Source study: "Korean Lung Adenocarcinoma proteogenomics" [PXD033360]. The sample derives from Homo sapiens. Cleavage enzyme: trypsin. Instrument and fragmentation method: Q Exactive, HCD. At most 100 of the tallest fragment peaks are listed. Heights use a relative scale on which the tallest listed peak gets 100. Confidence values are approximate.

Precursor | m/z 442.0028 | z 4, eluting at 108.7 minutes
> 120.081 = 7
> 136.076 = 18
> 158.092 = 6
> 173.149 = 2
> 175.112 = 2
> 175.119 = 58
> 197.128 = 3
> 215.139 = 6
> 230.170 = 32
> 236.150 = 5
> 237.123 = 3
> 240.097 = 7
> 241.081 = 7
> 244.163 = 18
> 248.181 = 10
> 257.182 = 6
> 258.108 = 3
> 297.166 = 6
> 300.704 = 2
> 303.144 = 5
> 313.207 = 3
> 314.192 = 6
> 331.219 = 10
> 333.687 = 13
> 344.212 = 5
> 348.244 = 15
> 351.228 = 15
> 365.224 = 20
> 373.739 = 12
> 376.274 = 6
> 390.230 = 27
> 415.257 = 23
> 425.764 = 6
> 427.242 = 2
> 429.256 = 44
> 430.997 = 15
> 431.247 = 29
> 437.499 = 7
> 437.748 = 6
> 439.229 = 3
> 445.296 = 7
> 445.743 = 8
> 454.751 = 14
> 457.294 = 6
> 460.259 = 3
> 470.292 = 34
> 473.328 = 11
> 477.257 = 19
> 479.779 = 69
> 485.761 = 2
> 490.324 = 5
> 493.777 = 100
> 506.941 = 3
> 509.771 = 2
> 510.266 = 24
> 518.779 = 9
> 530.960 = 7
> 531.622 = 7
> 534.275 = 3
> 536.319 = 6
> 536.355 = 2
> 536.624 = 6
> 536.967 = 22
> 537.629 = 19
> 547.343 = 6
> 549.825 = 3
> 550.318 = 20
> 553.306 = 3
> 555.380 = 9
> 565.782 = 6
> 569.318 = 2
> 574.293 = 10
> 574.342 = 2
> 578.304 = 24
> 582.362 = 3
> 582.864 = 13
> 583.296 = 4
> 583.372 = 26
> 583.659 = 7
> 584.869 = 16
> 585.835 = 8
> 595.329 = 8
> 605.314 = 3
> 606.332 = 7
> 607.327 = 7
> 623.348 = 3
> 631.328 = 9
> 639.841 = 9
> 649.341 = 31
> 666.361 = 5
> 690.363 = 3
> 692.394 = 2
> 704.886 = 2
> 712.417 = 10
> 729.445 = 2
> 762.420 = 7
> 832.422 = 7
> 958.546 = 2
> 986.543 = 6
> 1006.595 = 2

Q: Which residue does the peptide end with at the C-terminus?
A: Arginine, written R.

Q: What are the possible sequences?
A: [TMT6plex]-TRLEQEIATYRR
Chance of being right: 99%

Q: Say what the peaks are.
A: y1 = 175.119; y4 = 595.329; y5 = 666.361; y5++ = 333.687; y6++ = 390.230; y7++ = 454.751; y8++ = 518.779; y9++ = 583.296; y10++ = 639.841; b1 = 331.219; b2++ = 244.163; b3++ = 300.704; b4 = 729.445; b4++ = 365.224; b5++ = 429.256; b6 = 986.543; b6++ = 493.777; b7++ = 550.318; b8++ = 585.835; b11+++ = 530.960; y1-NH3 = 158.092; y2-H2O = 313.207; y2-NH3 = 314.192; y3-NH3 = 477.257; y4-NH3 = 578.304; y5-NH3 = 649.341; y6-NH3 = 762.420; y7-H2O++ = 445.743; y8-H2O++ = 509.771; y8-NH3++ = 510.266; y9-H2O++ = 574.293; y10-NH3++ = 631.328; b2-NH3 = 470.292; b3-NH3 = 583.372; b4-NH3 = 712.417; a6 = 958.546; p-H2O++++ = 437.499; p-NH3++++ = 437.748; int EQ-H2O = 240.097; int EQ = 258.108; Y immonium = 136.076; intact tag = 230.170

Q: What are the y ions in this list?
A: y1, y4, y5, y6, y7, y8, y9 and y10.

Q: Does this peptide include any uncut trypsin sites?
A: Count: 2. Location: after R2 and R11.

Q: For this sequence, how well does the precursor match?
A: The calculated m/z is 442.0034, so the error is -1.4 ppm.

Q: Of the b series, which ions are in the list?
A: b1, b2, b3, b4, b5, b6, b7, b8 and b11.